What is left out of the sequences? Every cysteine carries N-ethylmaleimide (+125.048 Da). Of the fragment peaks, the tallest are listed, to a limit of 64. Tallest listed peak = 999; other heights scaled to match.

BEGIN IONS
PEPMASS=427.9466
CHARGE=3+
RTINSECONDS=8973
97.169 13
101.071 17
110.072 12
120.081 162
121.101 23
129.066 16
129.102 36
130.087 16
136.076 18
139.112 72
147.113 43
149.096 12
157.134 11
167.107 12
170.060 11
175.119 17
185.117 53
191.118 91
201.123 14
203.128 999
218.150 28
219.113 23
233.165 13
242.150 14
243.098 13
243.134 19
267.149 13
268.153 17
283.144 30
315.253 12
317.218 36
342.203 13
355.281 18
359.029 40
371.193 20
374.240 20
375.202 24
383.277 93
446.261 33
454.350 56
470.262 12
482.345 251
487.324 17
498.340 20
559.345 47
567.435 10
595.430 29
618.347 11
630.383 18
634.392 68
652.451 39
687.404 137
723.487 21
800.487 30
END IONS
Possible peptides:
1) RLIVLGALEVAK, probability 0.99
Mods: none | Formula: C59H108N16O15 | Theoretical neutral mass: 1280.8180 Da | Share of listed intensity explained: 35% | Cleavages seen: 9 of 11 | Protein's organism: Drosophila melanogaster | Precursor neutral mass: 1280.818 Da
Identified fragments:
482.345: b4
687.404: y7
383.277: b3
454.350: a4
559.345: y5
147.113: y1
652.451: b6
317.218: y3
129.102: y1-18
446.261: y4
800.487: y8
595.430: b5
218.150: y2
723.487: b7
371.193: int GALE
355.281: a3
630.383: y6
130.087: y1-17
242.150: int LGA
201.123: y2-17
233.165: b4-17^2+
342.203: int LEV
567.435: a5

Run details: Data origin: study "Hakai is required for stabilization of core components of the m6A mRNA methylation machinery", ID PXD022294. The sample material stems from Drosophila melanogaster. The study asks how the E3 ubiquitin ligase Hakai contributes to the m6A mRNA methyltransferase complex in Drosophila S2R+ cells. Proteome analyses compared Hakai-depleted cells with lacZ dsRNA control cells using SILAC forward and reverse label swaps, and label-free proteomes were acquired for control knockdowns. Sample details: strain: S2R+; material: cells; genotype: control knockdown (lacZ dsRNA). Proteolytic enzyme: trypsin. Measured on Q Exactive Plus (HCD).